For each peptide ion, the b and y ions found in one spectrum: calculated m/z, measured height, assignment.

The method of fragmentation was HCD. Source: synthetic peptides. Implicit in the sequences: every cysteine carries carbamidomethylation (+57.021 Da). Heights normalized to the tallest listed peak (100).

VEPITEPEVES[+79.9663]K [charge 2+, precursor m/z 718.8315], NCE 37
147.113; 68 y1
229.118; 91 b2
326.171; 75 b3
542.222; 24 y4
768.318; 100 y6
998.408; 51 y8

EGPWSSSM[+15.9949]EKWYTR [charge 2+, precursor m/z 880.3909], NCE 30
175.119; 25 y1
276.167; 19 y2
439.230; 56 y3
470.203; 6 b4
557.235; 19 b5
625.309; 81 y4
645.793; 25 y10^2
738.832; 6 y11^2
753.404; 50 y5
787.359; 100 y12^2
815.870; 62 y13^2
882.447; 25 y6
1029.482; 12 y7
1116.514; 38 y8
1203.546; 62 y9
1290.578; 88 y10
1476.658; 6 y11

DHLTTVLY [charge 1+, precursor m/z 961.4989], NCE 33
182.081; 2 y1
253.093; 100 b2
295.165; 3 y2
366.177; 80 b3
467.225; 30 b4
568.273; 19 b5
667.341; 23 b6
780.425; 11 b7

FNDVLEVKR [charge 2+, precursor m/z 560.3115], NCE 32
175.119; 21 y1
262.119; 30 b2
303.214; 8 y2
322.708; 4 y5^2
372.242; 5 y6^2
377.146; 62 b3
402.282; 19 y3
429.756; 9 y7^2
476.214; 6 b4
486.777; 20 y8^2
531.325; 42 y4
644.409; 100 y5
743.477; 35 y6
858.504; 63 y7
972.547; 19 y8

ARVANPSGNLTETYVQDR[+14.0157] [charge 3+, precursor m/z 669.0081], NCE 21
189.135; 3 y1
304.162; 11 y2
347.680; 3 y5^2
348.693; 5 b7^2
398.203; 7 y6^2
398.251; 2 b4
432.220; 32 y3
434.225; 29 b9^2
462.725; 6 y7^2
490.767; 100 b10^2
512.294; 24 b5
513.249; 22 y8^2
531.289; 69 y4
541.291; 66 b11^2
569.791; 8 y9^2
605.812; 33 b12^2
626.812; 3 y10^2
655.323; 3 y11^2
656.336; 50 b13^2
694.352; 51 y5
737.868; 28 b14^2
747.365; 10 y13^2
753.400; 9 b8
787.402; 19 b15^2
795.400; 69 y6
851.431; 3 b16^2
867.443; 39 b9
924.442; 60 y7
980.527; 24 b10
1025.490; 81 y8
1081.575; 8 b11
1138.574; 7 y9
1210.617; 5 b12
1311.665; 2 b13

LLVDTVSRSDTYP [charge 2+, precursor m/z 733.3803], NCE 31
116.071; 100 y1
227.175; 79 b2
279.134; 23 y2
326.244; 7 b3
441.271; 5 b4
542.318; 5 b5
543.793; 3 b10^2
594.317; 4 b11^2
738.342; 5 y6
825.374; 22 y7
884.520; 4 b8
924.442; 14 y8
971.552; 2 b9
1025.490; 29 y9
1086.579; 25 b10
1140.517; 53 y10
1187.627; 51 b11
1239.585; 48 y11
1350.690; 42 b12
1352.669; 3 y12

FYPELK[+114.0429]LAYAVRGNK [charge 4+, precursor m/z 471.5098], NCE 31
147.113; 8 y1
261.156; 4 y2
311.139; 12 b2
318.177; 2 y3
322.696; 5 y6^2
404.227; 19 y7^2
439.746; 21 y8^2
449.602; 3 y11^3
474.278; 5 y4
496.288; 21 y9^2
524.967; 100 y13^3
573.347; 12 y5
579.321; 5 y14^3
617.357; 15 y10^2
644.384; 30 y6
673.899; 15 y11^2
738.420; 9 y12^2
786.946; 2 y13^2
807.447; 26 y7
878.484; 14 y8
991.568; 5 y9

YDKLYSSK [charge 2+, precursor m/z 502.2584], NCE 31
147.113; 95 y1
234.145; 41 y2
279.098; 41 b2
321.177; 41 y3
363.213; 55 y6^2
407.193; 14 b3
420.727; 50 y7^2
484.240; 95 y4
520.277; 32 b4
597.324; 100 y5
683.340; 14 b5
725.419; 95 y6
840.446; 86 y7
857.404; 9 b7

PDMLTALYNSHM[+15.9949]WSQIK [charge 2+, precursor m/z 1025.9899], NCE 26
344.127; 50 b3
457.212; 50 b4
629.296; 100 b6
742.380; 100 b7
919.950; 100 y15^2
952.937; 50 b16^2
1146.536; 50 y9
1309.599; 100 y10